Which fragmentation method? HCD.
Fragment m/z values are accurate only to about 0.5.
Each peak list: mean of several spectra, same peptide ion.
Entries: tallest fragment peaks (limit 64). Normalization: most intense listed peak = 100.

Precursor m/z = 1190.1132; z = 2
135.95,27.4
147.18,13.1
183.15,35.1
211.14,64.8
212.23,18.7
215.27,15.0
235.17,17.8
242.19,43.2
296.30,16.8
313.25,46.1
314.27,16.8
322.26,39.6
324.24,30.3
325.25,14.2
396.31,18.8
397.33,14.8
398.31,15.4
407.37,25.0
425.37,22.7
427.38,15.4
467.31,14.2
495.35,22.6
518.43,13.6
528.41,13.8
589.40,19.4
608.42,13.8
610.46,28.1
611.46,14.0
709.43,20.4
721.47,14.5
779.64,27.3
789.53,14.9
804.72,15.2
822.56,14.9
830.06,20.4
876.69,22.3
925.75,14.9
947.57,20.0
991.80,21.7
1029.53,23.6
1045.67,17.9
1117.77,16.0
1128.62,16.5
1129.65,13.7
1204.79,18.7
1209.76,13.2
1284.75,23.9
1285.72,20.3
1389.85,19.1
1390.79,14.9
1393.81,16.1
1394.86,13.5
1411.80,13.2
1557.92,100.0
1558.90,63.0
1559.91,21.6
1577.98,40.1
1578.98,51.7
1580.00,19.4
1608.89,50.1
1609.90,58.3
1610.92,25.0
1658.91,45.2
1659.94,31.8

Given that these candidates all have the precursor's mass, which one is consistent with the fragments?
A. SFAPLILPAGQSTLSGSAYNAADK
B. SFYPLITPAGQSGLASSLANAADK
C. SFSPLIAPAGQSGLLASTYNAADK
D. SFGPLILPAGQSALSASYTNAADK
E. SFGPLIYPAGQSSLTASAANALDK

Best fit: B
Matches among the b and y ions: 4 for A, 20 for B, 5 for C, 3 for D and 3 for E.

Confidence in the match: 99%
Ions assigned: [(135.95, "immonium Y"), (147.18, "y1"), (235.17, "b2"), (398.31, "b3"), (467.31, "a4"), (495.35, "b4"), (518.43, "y5"), (589.40, "y6"), (608.42, "b5"), (721.47, "b6"), (779.64, "y17 2+"), (789.53, "y8"), (804.72, "b7-H2O"), (822.56, "b7"), (830.06, "y18 2+"), (876.69, "y9"), (947.57, "y10"), (991.80, "y21 2+"), (1029.53, "b10-H2O"), (1117.77, "y12"), (1204.79, "y13"), (1389.85, "y15"), (1390.79, "y15 M+1"), (1557.92, "y17"), (1558.90, "y17 M+1"), (1658.91, "y18"), (1659.94, "y18 M+1")]